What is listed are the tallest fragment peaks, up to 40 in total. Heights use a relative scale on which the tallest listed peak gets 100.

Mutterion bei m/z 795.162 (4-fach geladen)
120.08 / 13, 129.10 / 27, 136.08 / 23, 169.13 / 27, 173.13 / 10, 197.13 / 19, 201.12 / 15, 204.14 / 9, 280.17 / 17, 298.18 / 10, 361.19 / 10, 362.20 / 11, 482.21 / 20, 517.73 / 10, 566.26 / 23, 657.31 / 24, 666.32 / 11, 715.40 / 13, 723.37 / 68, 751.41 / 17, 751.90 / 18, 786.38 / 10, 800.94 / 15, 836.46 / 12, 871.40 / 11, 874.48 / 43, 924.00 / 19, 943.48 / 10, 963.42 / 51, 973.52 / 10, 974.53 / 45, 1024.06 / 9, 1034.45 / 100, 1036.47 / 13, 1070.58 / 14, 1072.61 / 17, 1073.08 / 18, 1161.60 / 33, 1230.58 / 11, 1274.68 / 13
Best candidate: YGLRNDEDAPVTVFVNLISTHIPYTSAGK
Chance of being right: 99%
Molecular formula: C143H221N37O45
Calculated mass: 3176.6142 Da
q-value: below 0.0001
From protein: Type 2 DNA topoisomerase 6 subunit B (top6B, Q6LYK2)
Position in protein: 557-585
Protein's organism: Methanococcus maripaludis
Labelled peaks: 204.14 = y_2; 362.20 = y_4; 723.37 = y_7; 836.46 = y_8; 973.52 = y_9; 1161.60 = y_11; 1274.68 = y_12; 751.41 = y_14 2+; 800.94 = y_15 2+; 874.48 = y_16 2+; 924.00 = y_17 2+; 974.53 = y_18 2+; 1024.06 = y_19 2+; 1072.61 = y_20 2+; 715.40 = y_20 3+; 963.42 = b_8; 482.21 = b_8 2+; 1034.45 = b_9; 517.73 = b_9 2+; 566.26 = b_10 2+; 1230.58 = b_11; 666.32 = b_12 2+; 129.10 = y_1-H2O; 657.31 = b_12-H2O 2+; 943.48 = b_17-H2O 2+; 169.13 = int. PV-CO; 173.13 = int. VT-CO; 197.13 = int. PV; 201.12 = int. VT; 280.17 = int. PVT-H2O; 298.18 = int. PVT; 361.19 = int. FVN; 120.08 = immonium F; 136.08 = immonium Y; 751.90 = y_14 2+ M+1

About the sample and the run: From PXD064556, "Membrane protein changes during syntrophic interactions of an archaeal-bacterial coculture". The study covers Nitratidesulfovibrio vulgaris str. Hildenborough and Methanococcus maripaludis S2. Experimental condition: treatment: monoculture; material: whole cells; medium: CCMA medium, anaerobic, 37 °C; time: stationary phase. Protease for the digest: trypsin. Instrument: Orbitrap Exploris 480 (fragmentation by HCD).